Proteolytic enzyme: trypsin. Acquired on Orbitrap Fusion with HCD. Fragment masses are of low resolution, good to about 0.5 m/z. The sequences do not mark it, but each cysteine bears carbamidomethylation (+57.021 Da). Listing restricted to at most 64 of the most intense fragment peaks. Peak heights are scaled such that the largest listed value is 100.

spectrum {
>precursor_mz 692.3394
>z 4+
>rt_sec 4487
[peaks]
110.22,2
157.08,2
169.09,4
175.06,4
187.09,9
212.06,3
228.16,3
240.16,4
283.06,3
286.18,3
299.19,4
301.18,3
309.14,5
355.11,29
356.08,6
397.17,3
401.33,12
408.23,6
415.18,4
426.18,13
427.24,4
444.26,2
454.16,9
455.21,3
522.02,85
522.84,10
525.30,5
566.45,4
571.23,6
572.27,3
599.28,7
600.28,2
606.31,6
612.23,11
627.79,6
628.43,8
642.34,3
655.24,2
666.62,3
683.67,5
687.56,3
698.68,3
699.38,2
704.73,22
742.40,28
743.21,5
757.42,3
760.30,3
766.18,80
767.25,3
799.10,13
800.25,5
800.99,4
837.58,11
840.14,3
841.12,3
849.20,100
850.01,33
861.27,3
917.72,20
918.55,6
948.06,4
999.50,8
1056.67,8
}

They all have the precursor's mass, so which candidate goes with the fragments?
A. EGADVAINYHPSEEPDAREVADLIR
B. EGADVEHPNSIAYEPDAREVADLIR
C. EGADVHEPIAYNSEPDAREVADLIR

Selected: A, EGADVAINYHPSEEPDAREVADLIR. Count the b and y ions that match: 17 for A, 10 for B and 10 for C.

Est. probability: 0.99
Fragment ions:
mz,ion
110.22,immonium H
157.08,y1-H2O+
169.09,b2-H2O+
175.06,y1+
187.09,b2+
240.16,b3-H2O+
355.11,b4-H2O+
356.08,b4-H2O+ iso1
401.33,y3+
454.16,b5-H2O+
455.21,b5-H2O+ iso1
522.02,y9++
525.30,b6-H2O+
612.23,y16+++
704.73,y18+++
742.40,a8+ or y19+++
766.18,y20+++
799.10,y21+++
837.58,y22+++
849.20,y15++
917.72,y16++